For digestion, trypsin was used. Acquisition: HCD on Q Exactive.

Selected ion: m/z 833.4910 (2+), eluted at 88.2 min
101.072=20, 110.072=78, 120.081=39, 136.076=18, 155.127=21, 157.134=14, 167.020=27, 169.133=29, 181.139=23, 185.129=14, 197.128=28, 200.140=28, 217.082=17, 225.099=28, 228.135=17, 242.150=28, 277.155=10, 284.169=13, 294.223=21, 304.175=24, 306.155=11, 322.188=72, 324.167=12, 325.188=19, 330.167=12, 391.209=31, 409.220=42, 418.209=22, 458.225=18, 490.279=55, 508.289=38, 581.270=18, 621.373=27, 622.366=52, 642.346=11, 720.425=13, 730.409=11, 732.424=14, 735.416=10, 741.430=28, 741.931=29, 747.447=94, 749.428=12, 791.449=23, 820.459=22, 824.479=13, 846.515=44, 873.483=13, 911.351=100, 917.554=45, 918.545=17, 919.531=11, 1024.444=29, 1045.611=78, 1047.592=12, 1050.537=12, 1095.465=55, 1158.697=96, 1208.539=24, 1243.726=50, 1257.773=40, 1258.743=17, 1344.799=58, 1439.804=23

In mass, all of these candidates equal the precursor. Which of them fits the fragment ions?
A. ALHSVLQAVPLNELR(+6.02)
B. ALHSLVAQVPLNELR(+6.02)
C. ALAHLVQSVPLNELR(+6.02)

A, sequence ALHSVLQAVPLNELR(+6.02). Counting the matched b and y ions gives 19 for A, 16 for B and 10 for C.

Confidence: confident
Peak assignments:
Imm-Q	101.072
Imm-H	110.072
a2	157.134
internal VP-CO	169.133
y1	181.139
b2	185.129
internal VP	197.128
internal LN-CO	200.140
internal HS	225.099
internal LN	228.135
internal LQ	242.150
y2	294.223
b3-H2O	304.175
internal HSV-H2O	306.155
b3	322.188
internal HSV	324.167
internal PLN	325.188
b4-H2O	391.209
b4	409.220
b5-H2O	490.279
b5	508.289
b6	621.373
b12++	622.366
y13-H2O++	732.424
y13++	741.430
y13++ isotope	741.931
y6	747.447
b7	749.428
prec-H2O++	824.479
y7	846.515
y8	917.554
b9	919.531
y9	1045.611
y10	1158.697
b12	1243.726
y11	1257.773
y12	1344.799